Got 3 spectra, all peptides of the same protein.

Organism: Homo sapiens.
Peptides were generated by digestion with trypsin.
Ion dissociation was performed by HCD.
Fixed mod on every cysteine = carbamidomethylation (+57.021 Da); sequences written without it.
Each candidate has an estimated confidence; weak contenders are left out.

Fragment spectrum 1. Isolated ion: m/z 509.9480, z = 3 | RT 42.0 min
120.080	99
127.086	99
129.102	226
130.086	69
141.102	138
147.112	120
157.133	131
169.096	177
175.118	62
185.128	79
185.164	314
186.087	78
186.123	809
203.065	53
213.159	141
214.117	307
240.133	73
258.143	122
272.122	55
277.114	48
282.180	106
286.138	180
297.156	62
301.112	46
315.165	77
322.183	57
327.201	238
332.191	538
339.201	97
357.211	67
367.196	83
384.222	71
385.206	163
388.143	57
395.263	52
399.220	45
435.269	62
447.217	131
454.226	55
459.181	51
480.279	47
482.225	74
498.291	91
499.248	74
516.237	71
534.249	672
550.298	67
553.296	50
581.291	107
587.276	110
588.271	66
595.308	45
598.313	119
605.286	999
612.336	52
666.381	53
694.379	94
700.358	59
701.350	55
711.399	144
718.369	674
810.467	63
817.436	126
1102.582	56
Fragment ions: 129.10: y1-H2O, 130.09: y1-NH3, 147.11: y1, 157.13: LA-CO internal, 185.13: LA internal, 185.16: VI-CO internal, 186.09: GQ internal, 186.12: a2, 203.07: SD internal, 213.16: VI internal, 214.12: b2, 258.14: y2-NH3, 272.12: VN[Deamidated]G internal, 286.14: N[Deamidated]GL internal, 301.11: DGQ internal, 315.17: y3-NH3, 327.20: b3, 332.19: y3, 385.21: IVN[Deamidated]G internal, 388.14: SDGQ internal, 447.22: y4, 516.24: y5-H2O, 534.25: y5, 581.29: b6-NH3, 587.28: y6-H2O, 598.31: b6, 605.29: y6, 694.38: b7-NH3, 700.36: y7-H2O, 711.40: b7, 718.37: y7, 810.47: b8, 817.44: y8
Matches:
1. NVIVN[Deamidated]GLVLASDGQK 99%

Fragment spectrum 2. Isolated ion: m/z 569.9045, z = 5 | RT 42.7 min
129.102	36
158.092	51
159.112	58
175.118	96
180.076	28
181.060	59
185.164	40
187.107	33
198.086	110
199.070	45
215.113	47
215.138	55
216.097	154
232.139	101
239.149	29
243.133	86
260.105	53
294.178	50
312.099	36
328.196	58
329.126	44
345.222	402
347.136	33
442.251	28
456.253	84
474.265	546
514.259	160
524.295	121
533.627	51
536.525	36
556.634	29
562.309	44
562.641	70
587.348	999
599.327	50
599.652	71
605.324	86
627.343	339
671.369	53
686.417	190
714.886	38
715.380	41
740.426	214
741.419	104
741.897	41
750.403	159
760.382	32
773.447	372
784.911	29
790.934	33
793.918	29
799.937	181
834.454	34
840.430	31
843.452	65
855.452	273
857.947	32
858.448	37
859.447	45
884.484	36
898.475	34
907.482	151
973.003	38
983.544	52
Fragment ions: 158.09: y1-NH3, 159.11: VS-CO internal, 175.12: y1, 187.11: VS internal, 198.09: SQ-H2O internal, 215.11: y2-NH3, 215.14: EL-CO internal, 216.10: SQ internal, 232.14: y2, 239.15: b2-NH3, 243.13: EL internal, 260.11: QM internal, 294.18: y5^2, 328.20: y3-NH3, 329.13: SQM-H2O internal, 345.22: y3, 347.14: SQM internal, 442.25: y8-H2O^2, 456.25: y4-H2O, 474.27: y4, 514.26: b4, 533.63: b14^3, 562.64: b15^3, 587.35: y5, 605.32: b16^3, 627.34: b5, 671.37: b11^2, 686.42: y6, 714.89: b12^2, 740.43: b6, 741.90: b13-NH3^2, 750.40: b13^2, 773.45: y7, 790.93: b14-H2O^2, 799.94: b14^2, 834.45: b15-H2O^2, 843.45: b15^2, 855.45: b7, 884.48: y8-NH3, 898.48: b16-H2O^2, 907.48: b16^2, 973.00: b17^2, 983.54: b8
Matches:
1. VREELIDKKTESAVSQMQSVIELGR 99%

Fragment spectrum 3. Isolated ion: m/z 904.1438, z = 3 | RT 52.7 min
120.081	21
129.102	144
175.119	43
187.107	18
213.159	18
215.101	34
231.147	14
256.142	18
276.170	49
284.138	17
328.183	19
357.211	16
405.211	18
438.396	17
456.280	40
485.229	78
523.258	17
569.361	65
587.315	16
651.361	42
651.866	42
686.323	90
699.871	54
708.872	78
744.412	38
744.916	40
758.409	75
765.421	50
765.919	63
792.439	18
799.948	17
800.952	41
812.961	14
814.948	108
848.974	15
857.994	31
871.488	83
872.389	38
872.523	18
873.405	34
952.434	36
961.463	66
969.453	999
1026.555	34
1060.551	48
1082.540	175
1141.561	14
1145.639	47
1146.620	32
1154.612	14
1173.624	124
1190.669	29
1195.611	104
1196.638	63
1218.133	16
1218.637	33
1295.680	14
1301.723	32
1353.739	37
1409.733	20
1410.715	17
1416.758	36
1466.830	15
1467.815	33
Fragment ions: 120.08: immonium F, 175.12: y1, 187.11: DV-CO internal, 213.16: VL internal, 215.10: DV internal, 256.14: PW-CO internal, 276.17: b2, 284.14: PW internal, 328.18: DVL internal, 357.21: LKD internal, 405.21: b3, 456.28: DVLK internal, 485.23: y7^2, 523.26: y4, 587.32: b10^2, 651.36: b11^2, 651.87: b11^2 isotope, 686.32: y5, 699.87: b12-H2O^2, 708.87: b12^2, 758.41: b13^2, 814.95: b14^2, 871.49: b15^2, 872.39: y6, 952.43: y7-NH3, 961.46: b8, 969.45: y7, 1060.55: b9, 1082.54: y8, 1173.62: b10, 1195.61: y9, 1218.13: y20^2, 1218.64: y20^2 isotope, 1301.72: b11, 1409.73: y11, 1416.76: b12
Matches:
1. FKEEGVRDVLKDVLLPWYNAYR 99%

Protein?
Isoleucine--tRNA ligase, cytoplasmic (IARS1, P41252).

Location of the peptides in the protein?
NVIVNGLVLASDGQK (586-600), FKEEGVRDVLKDVLLPWYNAYR (640-661), VREELIDKKTESAVSQMQSVIELGR (809-833).

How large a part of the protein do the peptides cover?
Together they cover 62 out of 1262 residues (5%).